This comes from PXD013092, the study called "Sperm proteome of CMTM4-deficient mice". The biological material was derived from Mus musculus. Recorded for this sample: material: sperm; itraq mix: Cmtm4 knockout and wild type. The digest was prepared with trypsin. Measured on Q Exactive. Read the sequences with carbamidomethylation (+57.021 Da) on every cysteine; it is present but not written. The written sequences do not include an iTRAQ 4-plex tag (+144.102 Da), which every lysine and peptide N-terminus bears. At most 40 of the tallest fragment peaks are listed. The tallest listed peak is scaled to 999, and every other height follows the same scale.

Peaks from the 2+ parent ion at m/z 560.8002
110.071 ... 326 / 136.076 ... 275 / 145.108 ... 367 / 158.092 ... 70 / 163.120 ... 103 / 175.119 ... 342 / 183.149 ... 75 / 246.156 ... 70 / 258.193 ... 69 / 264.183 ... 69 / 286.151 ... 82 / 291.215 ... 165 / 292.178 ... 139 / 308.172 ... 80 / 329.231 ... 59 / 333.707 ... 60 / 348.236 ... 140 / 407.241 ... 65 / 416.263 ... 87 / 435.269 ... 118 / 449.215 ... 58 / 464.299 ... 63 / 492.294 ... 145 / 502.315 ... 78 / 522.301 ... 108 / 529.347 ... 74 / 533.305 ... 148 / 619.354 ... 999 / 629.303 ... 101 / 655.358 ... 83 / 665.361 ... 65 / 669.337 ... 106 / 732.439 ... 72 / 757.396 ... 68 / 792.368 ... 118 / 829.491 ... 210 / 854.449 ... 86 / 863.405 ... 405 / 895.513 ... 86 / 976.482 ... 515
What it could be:
#1 LAYYYQR [0.99]
Mods: only the fixed ones; Mass error: +2.1 ppm; Share of listed intensity explained: 35%; Neutral mass: 1119.586 Da; Residues the ladder does not order: Y5-Q6
Fragment matches:
110.071 ... 326 <unassigned> / 136.076 ... 275 <imm. Y> / 145.108 ... 367 <whole tag> / 158.092 ... 70 <y(1)-NH3> / 163.120 ... 103 <unassigned> / 175.119 ... 342 <y(1)> / 183.149 ... 75 <unassigned> / 246.156 ... 70 <unassigned> / 258.193 ... 69 <b(1)> / 264.183 ... 69 <unassigned> / 286.151 ... 82 <y(2)-NH3> / 291.215 ... 165 <unassigned> / 292.178 ... 139 <unassigned> / 308.172 ... 80 <unassigned> / 329.231 ... 59 <b(2)> / 333.707 ... 60 <unassigned> / 348.236 ... 140 <unassigned> / 407.241 ... 65 <unassigned> / 416.263 ... 87 <unassigned> / 435.269 ... 118 <unassigned> / 449.215 ... 58 <y(3)-NH3> / 464.299 ... 63 <a(3)> / 492.294 ... 145 <b(3)> / 502.315 ... 78 <unassigned> / 522.301 ... 108 <unassigned> / 529.347 ... 74 <unassigned> / 533.305 ... 148 <unassigned> / 619.354 ... 999 <unassigned> / 629.303 ... 101 <y(4)> / 655.358 ... 83 <b(4)> / 665.361 ... 65 <unassigned> / 669.337 ... 106 <unassigned> / 732.439 ... 72 <unassigned> / 757.396 ... 68 <unassigned> / 792.368 ... 118 <y(5)> / 829.491 ... 210 <unassigned> / 854.449 ... 86 <unassigned> / 863.405 ... 405 <y(6)> / 895.513 ... 86 <unassigned> / 976.482 ... 515 <unassigned>